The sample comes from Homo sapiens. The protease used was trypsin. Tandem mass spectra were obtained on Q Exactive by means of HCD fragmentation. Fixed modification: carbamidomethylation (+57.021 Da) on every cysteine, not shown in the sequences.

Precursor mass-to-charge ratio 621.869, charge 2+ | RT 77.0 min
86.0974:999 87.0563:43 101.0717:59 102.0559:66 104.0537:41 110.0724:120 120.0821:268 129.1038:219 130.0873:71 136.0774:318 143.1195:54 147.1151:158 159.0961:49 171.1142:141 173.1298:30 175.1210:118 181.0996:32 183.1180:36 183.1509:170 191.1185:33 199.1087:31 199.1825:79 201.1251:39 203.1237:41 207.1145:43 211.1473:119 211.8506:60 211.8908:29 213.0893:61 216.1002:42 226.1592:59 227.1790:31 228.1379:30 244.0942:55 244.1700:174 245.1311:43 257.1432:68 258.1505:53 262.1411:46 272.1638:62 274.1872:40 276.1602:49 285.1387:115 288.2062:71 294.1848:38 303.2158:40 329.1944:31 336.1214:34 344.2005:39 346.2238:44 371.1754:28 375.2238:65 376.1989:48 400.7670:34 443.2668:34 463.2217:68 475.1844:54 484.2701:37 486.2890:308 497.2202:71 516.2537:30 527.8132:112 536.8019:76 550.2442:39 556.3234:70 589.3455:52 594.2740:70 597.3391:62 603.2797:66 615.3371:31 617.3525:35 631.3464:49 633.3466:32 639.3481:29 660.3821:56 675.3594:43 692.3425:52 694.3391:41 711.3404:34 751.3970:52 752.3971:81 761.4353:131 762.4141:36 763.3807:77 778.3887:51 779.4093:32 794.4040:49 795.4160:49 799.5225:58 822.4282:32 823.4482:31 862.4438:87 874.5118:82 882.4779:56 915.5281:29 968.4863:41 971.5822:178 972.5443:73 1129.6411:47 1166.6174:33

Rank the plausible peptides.
LGTPLCIIVEK
P(correct): 99%
Not ruled out: nothing close

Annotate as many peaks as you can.
86.0974 = Imm-L/I; 102.0559 = Imm-E; 129.1038 = y1-18; 130.0873 = y1-17; 143.1195 = a2; 147.1151 = y1; 171.1142 = b2; 244.1700 = a3; 258.1505 = y2-18; 272.1638 = b3; 276.1602 = y2; 375.2238 = y3; 486.2890 = y8^2; 527.8132 = y9-18^2; 536.8019 = y9^2; 556.3234 = y10-18^2; 761.4353 = y6; 874.5118 = y7; 971.5822 = y8; 1129.6411 = y10

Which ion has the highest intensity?
For m/z 86.0974, the assignment is Imm-L/I: the immonium ion of leucine or isoleucine.

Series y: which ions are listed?
y1, y2, y3, y6, y7, y8, y9 and y10.